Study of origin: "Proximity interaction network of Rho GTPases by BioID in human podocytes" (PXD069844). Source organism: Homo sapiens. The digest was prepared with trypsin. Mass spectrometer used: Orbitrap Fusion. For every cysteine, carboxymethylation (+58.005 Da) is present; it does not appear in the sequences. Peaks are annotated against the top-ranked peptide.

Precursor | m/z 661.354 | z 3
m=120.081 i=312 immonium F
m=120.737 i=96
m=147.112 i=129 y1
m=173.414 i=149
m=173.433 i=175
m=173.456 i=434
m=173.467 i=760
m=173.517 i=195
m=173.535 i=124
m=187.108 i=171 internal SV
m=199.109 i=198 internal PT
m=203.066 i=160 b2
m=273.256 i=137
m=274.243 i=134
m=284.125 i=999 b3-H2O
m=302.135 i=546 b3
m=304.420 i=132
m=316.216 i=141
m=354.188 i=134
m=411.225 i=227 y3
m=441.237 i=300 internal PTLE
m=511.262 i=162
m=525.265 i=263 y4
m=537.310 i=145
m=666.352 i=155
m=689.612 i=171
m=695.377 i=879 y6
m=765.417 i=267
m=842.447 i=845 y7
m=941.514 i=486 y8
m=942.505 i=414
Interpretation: DSVIPTLESVVFGINYTK
Certainty: 90%
Explained intensity: 58%
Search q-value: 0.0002
Source protein: Protein FAM135A (FAM135A, Q9P2D6)
Protein positions: 201-218
Protein's organism: Homo sapiens
Precursor neutral mass: 1981.040 Da